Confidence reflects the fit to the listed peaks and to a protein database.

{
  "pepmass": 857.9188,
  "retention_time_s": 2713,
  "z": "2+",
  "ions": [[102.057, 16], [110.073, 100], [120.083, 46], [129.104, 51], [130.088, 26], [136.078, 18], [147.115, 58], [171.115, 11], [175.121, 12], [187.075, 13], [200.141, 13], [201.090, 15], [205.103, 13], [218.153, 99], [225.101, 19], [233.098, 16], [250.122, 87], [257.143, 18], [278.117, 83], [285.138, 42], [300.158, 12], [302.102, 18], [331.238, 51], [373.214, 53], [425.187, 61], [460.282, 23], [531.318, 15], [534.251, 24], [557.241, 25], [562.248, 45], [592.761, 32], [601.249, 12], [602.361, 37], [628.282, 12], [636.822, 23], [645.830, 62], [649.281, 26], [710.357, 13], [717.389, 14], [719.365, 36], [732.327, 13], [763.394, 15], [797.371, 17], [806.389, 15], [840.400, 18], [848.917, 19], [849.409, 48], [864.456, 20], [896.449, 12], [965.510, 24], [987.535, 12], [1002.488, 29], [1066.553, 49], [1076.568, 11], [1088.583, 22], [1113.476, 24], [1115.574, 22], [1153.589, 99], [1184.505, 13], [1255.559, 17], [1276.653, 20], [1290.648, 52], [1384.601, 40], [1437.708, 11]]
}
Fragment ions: 102.057 E immonium | 110.073 H immonium | 120.083 F immonium | 129.104 y1-H2O | 130.088 y1-NH3 | 136.078 Y immonium | 147.115 y1 | 187.075 DA internal | 200.141 y2-H2O | 201.090 AE internal | 218.153 y2 | 225.101 HS internal | 250.122 a2 | 257.143 FH-CO internal | 278.117 b2 | 285.138 FH internal | 331.238 y3 | 425.187 b3 | 460.282 y4 | 531.318 y5 | 534.251 a4 | 557.241 b9++ | 562.248 b4 | 592.761 b10++ | 602.361 y6 | 628.282 b11++ | 636.822 y12-H2O++ | 645.830 y12++ | 649.281 b5 | 710.357 y13-H2O++ | 717.389 y7 | 719.365 y13++ | 732.327 b6-H2O | 848.917 precursor-H2O++ | 849.409 precursor-NH3++ | 864.456 y8 | 965.510 y9 | 1066.553 y10 | 1113.476 b9 | 1153.589 y11 | 1184.505 b10 | 1255.559 b11 | 1290.648 y12 | 1384.601 b12 | 1437.708 y13
Candidate sequences:
#1 NYFHSTTFDAAEIAK, almost certain
Monoisotopic mass: 1713.7999 Da; Precursor error: +13.5 ppm; Source protein: Ribonuclease Z (rnz, A0A2R8A0D5); Species: Carnobacterium divergens; Residues the ladder does not order: N1-Y2

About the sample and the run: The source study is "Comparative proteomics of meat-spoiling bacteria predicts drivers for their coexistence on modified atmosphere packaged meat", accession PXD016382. The sample: material: bacterial cells; medium: meat simulation medium; time: exponential growth phase. The proteins were cleaved with trypsin. Instrument: Q Exactive HF-X; fragmentation: HCD.